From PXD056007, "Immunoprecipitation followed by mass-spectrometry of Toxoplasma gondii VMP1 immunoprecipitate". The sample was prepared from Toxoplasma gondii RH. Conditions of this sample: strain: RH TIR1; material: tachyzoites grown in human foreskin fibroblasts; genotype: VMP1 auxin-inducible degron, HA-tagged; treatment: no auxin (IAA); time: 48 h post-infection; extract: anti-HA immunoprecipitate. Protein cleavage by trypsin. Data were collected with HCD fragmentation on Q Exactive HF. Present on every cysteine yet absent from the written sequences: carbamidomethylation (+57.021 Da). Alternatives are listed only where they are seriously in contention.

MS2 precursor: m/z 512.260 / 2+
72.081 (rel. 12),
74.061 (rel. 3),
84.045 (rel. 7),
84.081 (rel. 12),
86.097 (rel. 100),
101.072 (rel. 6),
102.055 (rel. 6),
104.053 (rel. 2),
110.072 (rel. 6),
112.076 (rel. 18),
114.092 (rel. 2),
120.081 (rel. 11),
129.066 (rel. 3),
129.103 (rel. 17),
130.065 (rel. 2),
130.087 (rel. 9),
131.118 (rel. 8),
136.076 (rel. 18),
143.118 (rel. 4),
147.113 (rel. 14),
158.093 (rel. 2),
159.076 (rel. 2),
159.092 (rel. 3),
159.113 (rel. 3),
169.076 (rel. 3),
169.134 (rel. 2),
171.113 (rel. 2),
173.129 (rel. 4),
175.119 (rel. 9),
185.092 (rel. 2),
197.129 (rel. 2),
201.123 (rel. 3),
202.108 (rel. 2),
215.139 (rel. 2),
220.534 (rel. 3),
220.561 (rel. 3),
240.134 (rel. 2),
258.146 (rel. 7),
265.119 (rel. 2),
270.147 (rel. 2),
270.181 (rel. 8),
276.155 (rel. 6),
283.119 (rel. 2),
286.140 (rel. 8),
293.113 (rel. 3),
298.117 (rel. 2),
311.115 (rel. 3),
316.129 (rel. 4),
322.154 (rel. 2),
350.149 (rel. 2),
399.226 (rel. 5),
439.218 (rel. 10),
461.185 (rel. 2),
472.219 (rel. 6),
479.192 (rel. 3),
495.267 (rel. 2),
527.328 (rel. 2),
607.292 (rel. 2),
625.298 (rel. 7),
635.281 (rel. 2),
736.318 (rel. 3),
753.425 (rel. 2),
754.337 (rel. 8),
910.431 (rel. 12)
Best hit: IK(fo)EWYEK (prob. 80%); (fo)-IKEWYEK (prob. 5%)
Measured neutral mass: 1022.505 Da
Peaks accounted for for the first candidate: 147.113 = y1+, 276.155 = y2+, 439.218 = y3+, 625.298 = y4+, 754.337 = y5+, 910.431 = y6+, 270.181 = b2+, 399.226 = b3+, 129.103 = y1-H2O+, 130.087 = y1-NH3+, 258.146 = y2-H2O+, 607.292 = y4-H2O+, 265.119 = internal YE-CO, 286.140 = internal K(fo)E, 293.113 = internal YE, 298.117 = internal EW-H2O, 316.129 = internal EW, 322.154 = internal WY-CO, 350.149 = internal WY, 461.185 = internal EWY-H2O, 472.219 = internal K(fo)EW, 479.192 = internal EWY, 635.281 = internal K(fo)EWY, 84.045 = immonium E-H2O, 84.081 = immonium K-NH3, 86.097 = immonium L/I, 102.055 = immonium E, 136.076 = immonium Y, 159.092 = immonium W